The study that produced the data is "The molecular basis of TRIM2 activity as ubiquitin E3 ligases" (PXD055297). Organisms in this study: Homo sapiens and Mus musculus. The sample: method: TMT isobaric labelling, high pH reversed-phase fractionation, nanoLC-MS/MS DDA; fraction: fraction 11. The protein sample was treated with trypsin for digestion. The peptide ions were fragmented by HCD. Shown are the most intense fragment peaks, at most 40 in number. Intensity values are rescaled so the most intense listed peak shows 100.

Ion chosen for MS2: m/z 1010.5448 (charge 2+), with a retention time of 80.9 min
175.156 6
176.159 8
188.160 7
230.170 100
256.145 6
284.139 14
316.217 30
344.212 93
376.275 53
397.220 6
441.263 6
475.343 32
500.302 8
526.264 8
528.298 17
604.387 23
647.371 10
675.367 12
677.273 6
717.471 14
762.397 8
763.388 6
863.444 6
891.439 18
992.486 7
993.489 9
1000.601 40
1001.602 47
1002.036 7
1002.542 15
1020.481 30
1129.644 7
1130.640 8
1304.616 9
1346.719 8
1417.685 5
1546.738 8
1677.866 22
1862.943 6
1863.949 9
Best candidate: [TMT6plex]-NPSFSEEPWLEVK[TMT6plex]
How sure: 0.99
Chemical formula: C88[13C]8H144N18[15N]2O27
Calculated monoisotopic mass: 2019.0719 Da
Mass error: +1.6 ppm
Matched intensity: 86%
Protein: Nesprin-2 (Syne2, Q6ZWQ0)
Location: 2205-2217
Organism: Mus musculus
Ions assigned:
175.156 6 ?
176.159 8 ?
188.160 7 ?
230.170 100 tag ion
256.145 6 PW-CO internal
284.139 14 PW internal
316.217 30 a1
344.212 93 b1
376.275 53 y1
397.220 6 PWL internal
441.263 6 b2
475.343 32 y2
500.302 8 a3
526.264 8 EPWL internal
528.298 17 b3
604.387 23 y3
647.371 10 a4
675.367 12 b4
677.273 6 PSFSEE internal
717.471 14 y4
762.397 8 b5
763.388 6 ?
863.444 6 a6
891.439 18 b6
992.486 7 a7
993.489 9 ?
1000.601 40 y6
1001.602 47 y6 13C
1002.036 7 precursor-NH3++
1002.542 15 precursor-NH3++ 13C
1020.481 30 b7
1129.644 7 y7
1130.640 8 y7 13C
1304.616 9 ?
1346.719 8 ?
1417.685 5 ?
1546.738 8 ?
1677.866 22 ?
1862.943 6 ?
1863.949 9 ?